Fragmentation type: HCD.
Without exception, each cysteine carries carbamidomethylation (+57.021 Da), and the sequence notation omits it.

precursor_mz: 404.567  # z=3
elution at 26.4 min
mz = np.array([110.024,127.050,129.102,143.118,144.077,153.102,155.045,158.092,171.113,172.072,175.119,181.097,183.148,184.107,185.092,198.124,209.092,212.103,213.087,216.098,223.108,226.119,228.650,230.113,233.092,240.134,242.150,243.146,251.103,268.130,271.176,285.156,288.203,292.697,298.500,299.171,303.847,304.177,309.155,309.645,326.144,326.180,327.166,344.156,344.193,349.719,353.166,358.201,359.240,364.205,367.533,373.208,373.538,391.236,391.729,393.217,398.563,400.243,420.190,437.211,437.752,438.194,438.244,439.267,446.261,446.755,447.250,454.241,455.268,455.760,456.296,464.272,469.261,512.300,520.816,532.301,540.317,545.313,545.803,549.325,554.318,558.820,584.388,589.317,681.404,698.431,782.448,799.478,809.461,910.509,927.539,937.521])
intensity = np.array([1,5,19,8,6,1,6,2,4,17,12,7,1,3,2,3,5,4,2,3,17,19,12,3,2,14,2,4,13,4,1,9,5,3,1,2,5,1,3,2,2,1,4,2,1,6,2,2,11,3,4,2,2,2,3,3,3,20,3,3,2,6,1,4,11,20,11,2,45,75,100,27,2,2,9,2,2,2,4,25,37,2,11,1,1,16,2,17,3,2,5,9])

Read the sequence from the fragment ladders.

The precursor at m/z 404.567, charge 3+, has a neutral mass of 1210.679 Da.

y ladder, read from the C-terminal end, beginning with water plus a proton (19.018):
y1 175.119: +156.101 = R
y2 288.203: +113.084 = L/I
y3 359.240: +71.037 = A
y4 456.296: +97.056 = P
y5 584.388: +128.092 = K
y6 698.431: +114.043 = N
y7 799.478: +101.047 = T
y8 927.539: +128.061 = Q
Whole peptide (MH+) minus the last y ion: 284.15 = a gap (could be Q + R, in either order)

Reading the b ions from the N-terminus, with a proton (1.007) as the start:
b2 172.072: +171.065 = a gap (could be G + N, in either order)
b3 285.156: +113.084 = L/I

So far the sequence reads [171.065 Da]LQTNKPALR, with masses in place of the unread parts. L stands for leucine or isoleucine, which have the same mass.

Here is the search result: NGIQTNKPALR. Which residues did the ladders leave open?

171.065: NG, 171.064 by calculation
The peptide's calculated mass is 1210.678 Da.

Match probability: 99%
Assignments:
| m/z | ion |
|---|---|
| 456.30 | y4 |
| 455.76 | y8-NH3++ |
| 455.27 | y8-H2O++ |
| 464.27 | y8++ |
| 549.33 | y10++ |
| 400.24 | y7++ |
| 172.07 | b2 |
| 799.48 | y7 |
| 698.43 | y6 |
| 175.12 | y1 |
| 228.65 | y4++ |
| 584.39 | y5 |
| 359.24 | y3 |
| 520.82 | y9++ |
| 285.16 | b3 |
| 143.12 | int. GI-CO |
| 144.08 | a2 |
| 349.72 | y6++ |
| 155.05 | b2-NH3 |
| 288.20 | y2 |
| 927.54 | y8 |
| 268.13 | b3-NH3 |
| 171.11 | int. GI |
| 439.27 | y4-NH3 |
| 243.15 | int. NK |
| 212.10 | int. QT-H2O |
| 398.56 | parent-H2O+++ |
| 292.70 | y5++ |
| 391.73 | y7-NH3++ |
| 230.11 | int. QT |
| 216.10 | int. TN |
| 782.45 | y7-NH3 |
| 540.32 | y10-H2O++ |
| 242.15 | int. IQ |
| 299.17 | int. GIQ |
| 391.24 | y7-H2O++ |
| 910.51 | y8-NH3 |
| 158.09 | y1-NH3 |
| 326.14 | int. QTN-H2O |
| 344.16 | int. QTN |
| 512.30 | y9-NH3++ |
| 681.40 | y6-NH3 |
| 344.19 | int. TNK |
| 271.18 | y2-NH3 |
| 326.18 | int. TNK-H2O |